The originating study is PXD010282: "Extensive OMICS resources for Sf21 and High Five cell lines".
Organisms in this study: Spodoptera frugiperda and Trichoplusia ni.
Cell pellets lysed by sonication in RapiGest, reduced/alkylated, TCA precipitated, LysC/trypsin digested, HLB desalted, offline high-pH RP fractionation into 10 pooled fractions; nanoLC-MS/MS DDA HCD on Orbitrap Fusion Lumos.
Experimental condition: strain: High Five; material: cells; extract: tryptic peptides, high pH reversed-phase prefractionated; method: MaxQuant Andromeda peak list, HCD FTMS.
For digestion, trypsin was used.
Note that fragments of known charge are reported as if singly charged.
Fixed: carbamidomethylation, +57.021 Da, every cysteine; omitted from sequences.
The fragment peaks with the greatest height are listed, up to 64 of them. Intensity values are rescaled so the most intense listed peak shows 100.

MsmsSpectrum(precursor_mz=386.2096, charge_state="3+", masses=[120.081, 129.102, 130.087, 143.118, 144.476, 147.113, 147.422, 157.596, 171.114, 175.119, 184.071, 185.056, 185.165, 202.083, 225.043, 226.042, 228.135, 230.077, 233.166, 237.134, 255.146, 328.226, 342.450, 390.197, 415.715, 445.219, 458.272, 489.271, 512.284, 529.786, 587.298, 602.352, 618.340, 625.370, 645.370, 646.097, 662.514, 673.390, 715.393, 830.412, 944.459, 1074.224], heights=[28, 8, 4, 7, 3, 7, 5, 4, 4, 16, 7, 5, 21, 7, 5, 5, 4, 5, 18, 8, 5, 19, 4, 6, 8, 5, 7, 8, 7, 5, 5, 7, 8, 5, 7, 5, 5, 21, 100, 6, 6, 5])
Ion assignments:
y1	147.113
y5	618.340
y6	715.393
y7	830.412
y7^2+	415.715
y8	944.459
y1-H2O	129.102
y1-NH3	130.087
a2	185.165
Best candidate: VLNDPSRPMK
Confidence in the match: 99%
Mods: none
Error: -0.0 ppm
Cleavages seen: 5 of 9
Order not shown by the fragments: V1-L2, S6-M9